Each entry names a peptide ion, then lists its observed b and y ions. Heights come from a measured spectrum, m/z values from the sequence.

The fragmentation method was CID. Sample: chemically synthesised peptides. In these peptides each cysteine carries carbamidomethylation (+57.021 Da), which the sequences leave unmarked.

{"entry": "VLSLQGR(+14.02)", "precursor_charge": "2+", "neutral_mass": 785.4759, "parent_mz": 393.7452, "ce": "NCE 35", "mz": [189.1346,213.1598,246.1561,287.6690,300.1918,344.2110,374.2146,413.2758,487.2987,541.3344,574.3307,687.4148], "intensity": [2,38,7,5,9,9,32,5,9,3,100,2], "assignment": ["y1","b2","y2","y5^2+","b3","y6^2+","y3","b4","y4","b5","y5","y6"]}

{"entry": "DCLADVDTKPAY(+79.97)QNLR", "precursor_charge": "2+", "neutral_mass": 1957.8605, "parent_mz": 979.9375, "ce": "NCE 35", "mz": [288.2030,389.1489,402.2459,460.1860,530.3045,558.2555,575.2130,585.7870,643.3005,674.2814,692.8347,750.3481,773.3342,779.3182,785.8667,789.3083,836.3397,842.4088,844.3713,890.3560,892.8817,922.4241,941.4241,1018.4510,1069.5190,1115.5038,1170.5667,1186.5409,1285.5936,1384.6621,1429.5706,1499.6890,1557.6292,1570.7261,1784.7561], "intensity": [1,6,1,6,5,2,9,8,2,18,13,8,5,2,9,10,2,7,3,10,4,36,100,3,14,1,66,1,24,10,2,6,1,2,2], "assignment": ["y2","b3","y3","b4","y4","b10^2+","b5","y9^2+","y10^2+","b6","y11^2+","y12^2+","y5","b13^2+","y13^2+","b7","b14^2+","y14^2+","y6","b8","b15^2+","y15^2+","y7","b9","y8","b10","y9","b11","y10","y11","b12","y12","b13","y13","b15"]}

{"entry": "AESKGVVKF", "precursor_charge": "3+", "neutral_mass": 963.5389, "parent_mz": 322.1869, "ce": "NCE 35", "mz": [166.0863,197.1284,201.0870,286.6556,288.1190,294.1812,382.7369,393.2496,400.2372,447.2582,549.3395], "intensity": [59,1,14,7,1,3,80,5,100,21,2], "assignment": ["y1","y3^2+","b2","b6^2+","b3","y2","y7^2+","y3","b8^2+","y8^2+","y5"]}

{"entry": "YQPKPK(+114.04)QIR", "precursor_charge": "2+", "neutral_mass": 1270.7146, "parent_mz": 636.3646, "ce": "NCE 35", "mz": [292.1292,378.2298,442.2773,490.8036,554.8329,614.3297,755.4523,883.5472,980.6000], "intensity": [9,8,2,100,1,1,32,2,44], "assignment": ["b2","y5^2+","y6^2+","y7^2+","y8^2+","b5","y5","y6","y7"]}

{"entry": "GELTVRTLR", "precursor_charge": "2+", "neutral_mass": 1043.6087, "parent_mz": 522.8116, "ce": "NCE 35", "mz": [175.1190,187.0713,288.2030,300.1554,322.7137,373.2376,389.2507,401.2031,429.7796,494.3009,500.2715,545.3518,644.4202,656.3726,745.4679,757.4203,870.5043], "intensity": [8,4,2,3,2,4,6,2,100,4,18,1,1,4,2,3,15], "assignment": ["y1","b2","y2","b3","y5^2+","y6^2+","y3","b4","y7^2+","y8^2+","b5","y4","y5","b6","y6","b7","b8"]}

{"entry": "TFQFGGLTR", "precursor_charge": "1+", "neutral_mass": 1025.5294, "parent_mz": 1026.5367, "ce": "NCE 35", "mz": [377.1819,389.2507,446.2722,503.2936,524.2504,581.2719,638.2933,650.3621,751.3774,778.4206,852.4250,925.4890], "intensity": [34,9,21,85,34,21,47,79,81,79,51,100], "assignment": ["b3","y3","y4","y5","b4","b5","b6","y6","b7","y7","b8","y8"]}

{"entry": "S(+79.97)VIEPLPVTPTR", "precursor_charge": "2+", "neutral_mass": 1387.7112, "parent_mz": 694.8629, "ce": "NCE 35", "mz": [267.0740,335.6978,373.2194,380.1581,440.7662,474.2671,505.2875,509.2007,561.8295,573.3355,670.3882,719.3375,783.4723,880.5251,915.4587,1009.5677,1016.5064,1122.6517], "intensity": [3,2,12,23,7,29,10,23,10,1,53,10,2,100,10,37,4,2], "assignment": ["b2","y6^2+","y3","b3","y8^2+","y4","y9^2+","b4","y10^2+","y5","y6","b6","y7","y8","b8","y9","b9","y10"]}

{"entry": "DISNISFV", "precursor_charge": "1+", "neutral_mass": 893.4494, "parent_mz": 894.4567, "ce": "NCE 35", "mz": [430.1932,465.2708,543.2773,579.3137,630.3093,666.3457,777.3777,779.4298], "intensity": [5,3,44,4,20,6,100,4], "assignment": ["b4","y4","b5","y5","b6","y6","b7","y7"]}

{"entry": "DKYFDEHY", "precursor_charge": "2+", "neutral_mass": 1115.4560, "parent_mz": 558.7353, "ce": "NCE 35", "mz": [182.0812,244.1292,277.6341,319.1401,335.1476,407.1925,437.1743,448.1827,468.1983,501.2218,563.2096,669.2878,710.2780,798.3304,873.3414,935.3893], "intensity": [9,19,4,12,2,26,2,51,45,64,3,63,67,7,100,14], "assignment": ["y1","b2","b4^2+","y2","b5^2+","b3","y6^2+","y3","b7^2+","y7^2+","y4","b5","y5","b6","y6","b7"]}

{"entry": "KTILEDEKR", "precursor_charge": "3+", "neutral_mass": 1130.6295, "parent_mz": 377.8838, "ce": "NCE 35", "mz": [152.1106,175.1190,216.6319,274.1454,293.1840,303.2139,338.6667,350.6974,395.2087,432.2565,451.7507,456.3181,502.2746,547.2834,585.3607,676.3260,700.3876,789.4101], "intensity": [3,6,60,26,6,9,6,6,26,3,40,6,100,6,3,6,20,9], "assignment": ["y2^2+","y1","y3^2+","y4^2+","b5^2+","y2","y5^2+","b6^2+","y6^2+","y3","y7^2+","b4","y8^2+","y4","b5","y5","b6","y6"]}

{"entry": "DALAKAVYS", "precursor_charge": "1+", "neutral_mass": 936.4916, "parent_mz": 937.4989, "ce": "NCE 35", "mz": [300.1554,371.1925,499.2875,567.3137,570.3246,638.3508,669.3930,751.4349,822.4720,832.4564], "intensity": [7,12,8,6,29,4,88,4,11,100], "assignment": ["b3","b4","b5","y5","b6","y6","b7","y7","y8","b8"]}

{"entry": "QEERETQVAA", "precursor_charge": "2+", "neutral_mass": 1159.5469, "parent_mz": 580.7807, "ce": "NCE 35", "mz": [258.1085,260.1605,388.2191,451.2041,500.7383,516.7515,536.2569,543.2521,672.2947,773.3424,774.4105,901.4010,903.4531,1000.4694], "intensity": [1,3,1,15,62,1,100,2,1,2,1,7,2,5], "assignment": ["b2","y3","y4","b7^2+","b8^2+","y9^2+","b9^2+","b4","b5","b6","y7","b7","y8","b8"]}

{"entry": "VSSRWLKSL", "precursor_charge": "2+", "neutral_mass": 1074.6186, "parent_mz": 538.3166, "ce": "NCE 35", "mz": [187.1077,215.6241,219.1339,347.2289,365.2057,429.2532,430.2408,445.2664,460.3130,472.7693,488.7823,616.3202,646.3923,729.4042,857.4992,889.5254,944.5312,976.5574], "intensity": [3,1,17,14,1,30,7,8,4,100,15,8,2,83,59,6,1,3], "assignment": ["b2","b4^2+","y2","y3","b6^2+","b7^2+","b4","y7^2+","y4","b8^2+","y8^2+","b5","y5","b6","b7","y7","b8","y8"]}